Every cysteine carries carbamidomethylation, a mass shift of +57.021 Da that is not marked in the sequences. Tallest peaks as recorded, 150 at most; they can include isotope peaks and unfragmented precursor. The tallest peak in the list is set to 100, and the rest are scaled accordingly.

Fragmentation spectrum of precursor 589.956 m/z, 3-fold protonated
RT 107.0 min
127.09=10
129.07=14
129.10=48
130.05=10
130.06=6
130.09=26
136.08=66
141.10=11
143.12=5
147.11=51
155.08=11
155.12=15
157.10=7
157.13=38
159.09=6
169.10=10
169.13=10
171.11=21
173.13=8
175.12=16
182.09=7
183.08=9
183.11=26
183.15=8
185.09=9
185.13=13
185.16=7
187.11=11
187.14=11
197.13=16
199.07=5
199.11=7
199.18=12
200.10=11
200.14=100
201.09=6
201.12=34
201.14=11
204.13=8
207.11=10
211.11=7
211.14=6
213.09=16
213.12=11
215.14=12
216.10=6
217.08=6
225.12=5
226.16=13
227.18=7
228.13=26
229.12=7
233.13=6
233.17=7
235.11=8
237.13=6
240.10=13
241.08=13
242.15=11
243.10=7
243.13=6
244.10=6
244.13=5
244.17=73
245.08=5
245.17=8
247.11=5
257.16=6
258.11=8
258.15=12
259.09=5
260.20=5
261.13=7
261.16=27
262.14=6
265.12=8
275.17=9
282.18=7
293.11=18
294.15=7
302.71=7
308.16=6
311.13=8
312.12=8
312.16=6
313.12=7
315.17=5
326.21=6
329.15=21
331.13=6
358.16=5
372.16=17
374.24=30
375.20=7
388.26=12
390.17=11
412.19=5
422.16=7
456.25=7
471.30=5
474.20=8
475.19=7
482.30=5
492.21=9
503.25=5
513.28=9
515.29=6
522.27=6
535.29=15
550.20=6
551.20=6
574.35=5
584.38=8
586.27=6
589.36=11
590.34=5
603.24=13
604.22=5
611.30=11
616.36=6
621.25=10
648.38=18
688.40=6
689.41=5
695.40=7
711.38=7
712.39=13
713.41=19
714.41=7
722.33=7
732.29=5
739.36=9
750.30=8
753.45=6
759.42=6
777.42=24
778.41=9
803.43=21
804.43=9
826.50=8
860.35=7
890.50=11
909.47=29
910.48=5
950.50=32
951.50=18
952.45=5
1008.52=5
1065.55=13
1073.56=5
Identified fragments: 147.11: y1, 275.17: y2, 388.26: y3, 535.29: y4, 648.38: y5, 777.42: y6, 890.50: y7, 200.10: b2, 329.15: b3, 492.21: b4, 621.25: b5, 750.30: b6, 129.10: y1-H2O, 130.09: y1-NH3, 257.16: y2-H2O, 258.15: y2-NH3, 584.38: y5-CH4SO, 759.42: y6-H2O, 826.50: y7-CH4SO, 182.09: b2-H2O, 183.08: b2-NH3, 311.13: b3-H2O, 312.12: b3-NH3, 474.20: b4-H2O, 475.19: b4-NH3, 603.24: b5-H2O, 604.22: b5-NH3, 732.29: b6-H2O, 860.35: b7-H2O, 372.16: EIM(ox)-H2O internal, 390.17: EIM(ox) internal, 422.16: EYE internal, 503.25: IEIM(ox) internal, 551.20: EYEE internal, 136.08: imm(Y)
Sequence: QAEYEEQIEIM(ox)LQK
Confidence: 0.99
Modifications: oxidation on M11 | Calculated monoisotopic mass: 1766.8397 Da | Intensity explained: 28% | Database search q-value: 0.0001 | Taxon: Caenorhabditis elegans | Observed mass: 1766.846 Da | Order not fixed by the main ion series: Q1-A2

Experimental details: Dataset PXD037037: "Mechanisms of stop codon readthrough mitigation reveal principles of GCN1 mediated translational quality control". The study's record names Caenorhabditis elegans and Homo sapiens. Peptides were generated by digestion with trypsin. MS/MS on Q Exactive HF, fragmentation by HCD.